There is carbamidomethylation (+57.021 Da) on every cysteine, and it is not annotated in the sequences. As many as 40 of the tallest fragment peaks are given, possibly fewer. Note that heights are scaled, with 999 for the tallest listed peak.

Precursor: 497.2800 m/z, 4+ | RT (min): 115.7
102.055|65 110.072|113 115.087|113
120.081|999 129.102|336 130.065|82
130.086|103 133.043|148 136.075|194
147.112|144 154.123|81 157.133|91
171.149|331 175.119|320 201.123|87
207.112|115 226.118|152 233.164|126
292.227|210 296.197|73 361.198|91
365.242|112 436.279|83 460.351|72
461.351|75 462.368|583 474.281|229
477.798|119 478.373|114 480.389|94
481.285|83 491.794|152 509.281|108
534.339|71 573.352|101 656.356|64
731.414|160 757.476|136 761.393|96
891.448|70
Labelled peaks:
y1 +R	175.12
y2 +W	361.20
y3 +L	474.28
y4 +V	573.35
y6 +GT	731.41
y7 +C	891.45
b6	757.48
b8++ +PQ	491.79
b2-NH3++	120.08
immonium C(cam)	133.04
immonium Y	136.08
Assignment: RVKPYLPQICGTVLWR
How sure: 90%
Calculated monoisotopic mass: 1985.1033 Da
Explained intensity: 40%
Cleavages seen: 8 of 15
Protein: Splicing factor 3B subunit 1 (SF3B1, O75533)
Protein positions: 924-939
Taxon: Homo sapiens

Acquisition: The sample was obtained from Homo sapiens. Sample conditions: material: peripheral blood mononuclear cells; treatment: untreated control; extract: nuclear proteins; method: Q Exactive LC-MS/MS. The proteins were cleaved with trypsin. MS2 fragmentation method: HCD.